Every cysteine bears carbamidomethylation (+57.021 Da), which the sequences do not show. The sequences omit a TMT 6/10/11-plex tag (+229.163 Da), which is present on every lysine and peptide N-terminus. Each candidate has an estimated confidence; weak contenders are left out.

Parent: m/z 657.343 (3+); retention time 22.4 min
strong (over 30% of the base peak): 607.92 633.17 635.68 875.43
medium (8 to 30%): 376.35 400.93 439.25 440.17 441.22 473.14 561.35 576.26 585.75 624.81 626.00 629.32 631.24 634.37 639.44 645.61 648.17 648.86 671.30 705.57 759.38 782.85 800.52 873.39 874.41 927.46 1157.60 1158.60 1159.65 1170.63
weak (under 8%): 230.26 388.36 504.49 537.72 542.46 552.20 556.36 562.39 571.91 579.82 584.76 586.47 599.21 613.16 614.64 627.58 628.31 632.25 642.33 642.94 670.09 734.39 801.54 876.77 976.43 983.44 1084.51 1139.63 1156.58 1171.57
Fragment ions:
| m/z | ion |
|---|---|
| 376.35 | y1 |
| 561.35 | y3 |
| 800.52 | y6 |
| 400.93 | y6^2 |
| 473.14 | y8^2 |
| 671.30 | b4 |
| 542.46 | b8^2 |
| 1170.63 | b9 |
| 585.75 | b9^2 |
| 670.09 | b11^2 |
| 927.46 | y8-17 |
| 705.57 | b12^2 or y12-18^2 |
| 562.39 | y3+i |
| 801.54 | y6+i |
| 1171.57 | b9+i |
Top candidate: SEPQPEEGSPAAGQK
ID confidence: good
Other contenders: none found
Modified residues: only the fixed ones
Formula: C78[13C]8H138N20[15N]2O30
Cleavages seen: 7 of 14
Source protein: DNA (cytosine-5)-methyltransferase 3A (Dnmt3a, O88508)
Species: Mus musculus

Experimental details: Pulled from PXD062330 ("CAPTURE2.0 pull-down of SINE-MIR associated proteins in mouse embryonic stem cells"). The biological source of the sample is Mus musculus. The sample: strain: embryonic stem cells; material: cells; extract: CAPTURE2.0 biotin pull-down (biotinylated dCas9 with MIR-targeting sgRNAs). Digestion was done with trypsin. Setup: Orbitrap Eclipse, CID. MS2 resolution: low (0.5 m/z tolerance).